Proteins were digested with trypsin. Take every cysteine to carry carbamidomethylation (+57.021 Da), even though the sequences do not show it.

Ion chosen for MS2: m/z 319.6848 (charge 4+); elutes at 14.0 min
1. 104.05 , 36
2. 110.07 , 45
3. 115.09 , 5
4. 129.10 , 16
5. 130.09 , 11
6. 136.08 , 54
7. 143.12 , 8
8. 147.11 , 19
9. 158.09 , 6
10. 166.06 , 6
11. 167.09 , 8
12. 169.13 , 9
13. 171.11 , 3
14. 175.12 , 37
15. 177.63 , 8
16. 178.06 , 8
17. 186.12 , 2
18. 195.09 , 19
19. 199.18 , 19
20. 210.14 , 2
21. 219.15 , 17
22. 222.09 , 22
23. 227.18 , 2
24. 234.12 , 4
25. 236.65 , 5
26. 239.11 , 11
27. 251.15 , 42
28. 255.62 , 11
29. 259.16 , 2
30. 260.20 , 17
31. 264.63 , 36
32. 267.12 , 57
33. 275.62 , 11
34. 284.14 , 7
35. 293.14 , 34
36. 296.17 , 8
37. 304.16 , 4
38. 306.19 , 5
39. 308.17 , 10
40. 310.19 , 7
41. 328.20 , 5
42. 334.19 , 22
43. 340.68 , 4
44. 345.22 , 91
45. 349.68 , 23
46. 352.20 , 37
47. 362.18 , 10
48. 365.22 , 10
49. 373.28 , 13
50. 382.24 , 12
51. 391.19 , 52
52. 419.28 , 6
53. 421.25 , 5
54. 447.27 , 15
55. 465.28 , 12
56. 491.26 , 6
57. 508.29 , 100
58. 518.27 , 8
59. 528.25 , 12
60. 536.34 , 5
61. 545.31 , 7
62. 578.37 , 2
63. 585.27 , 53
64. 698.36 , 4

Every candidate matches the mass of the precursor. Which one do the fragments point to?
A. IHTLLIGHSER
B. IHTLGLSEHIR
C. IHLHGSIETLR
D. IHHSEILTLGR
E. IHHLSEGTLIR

A. Counting the matched b and y ions gives 13 for A, 4 for B, 2 for C, 3 for D and 2 for E.

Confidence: 0.99
Identified fragments:
- Imm-H, 110.07
- y1-17, 158.09
- y1, 175.12
- b2, 251.15
- y4-18(2+), 255.62
- y4(2+), 264.63
- y5-18(2+), 284.14
- y5(2+), 293.14
- y2, 304.16
- internal-IGH, 308.17
- b3-18, 334.19
- y6-18(2+), 340.68
- y6(2+), 349.68
- b3, 352.20
- y3, 391.19
- internal-LIGH, 421.25
- b4-18, 447.27
- b4, 465.28
- y4, 528.25
- b5, 578.37
- y5, 585.27
- y6, 698.36